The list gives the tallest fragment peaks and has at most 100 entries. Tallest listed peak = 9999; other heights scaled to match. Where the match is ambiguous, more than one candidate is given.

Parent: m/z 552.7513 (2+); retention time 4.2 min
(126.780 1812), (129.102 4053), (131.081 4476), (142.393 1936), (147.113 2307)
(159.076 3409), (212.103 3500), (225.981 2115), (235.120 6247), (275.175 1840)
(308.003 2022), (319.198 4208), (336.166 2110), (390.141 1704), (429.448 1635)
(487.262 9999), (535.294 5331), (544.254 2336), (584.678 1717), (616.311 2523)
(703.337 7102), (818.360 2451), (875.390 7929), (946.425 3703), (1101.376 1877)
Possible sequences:
1. ASAGDSEPQSR (confidence 0.99)
PTMs: none
Theoretical neutral mass: 1103.4843 Da
Mass error: +3.4 ppm
Bond coverage: 6 of 10
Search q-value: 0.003
Order taken from the database: A1-S2, P8-R11
Fragment matches:
487.262 y4
616.311 y5
703.337 y6
818.360 y7
875.390 y8
946.425 y9
159.076 b2
212.103 b3-H2O
131.081 a2

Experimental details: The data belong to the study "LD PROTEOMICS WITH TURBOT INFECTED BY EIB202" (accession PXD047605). Species sampled: Scophthalmus maximus. Sample details: material: liver lipid droplets; time: 48 hours post-injection; treatment: PBS injection (control). Protein digestion was performed with trypsin. Fragmentation by HCD; spectra measured on Q Exactive HF.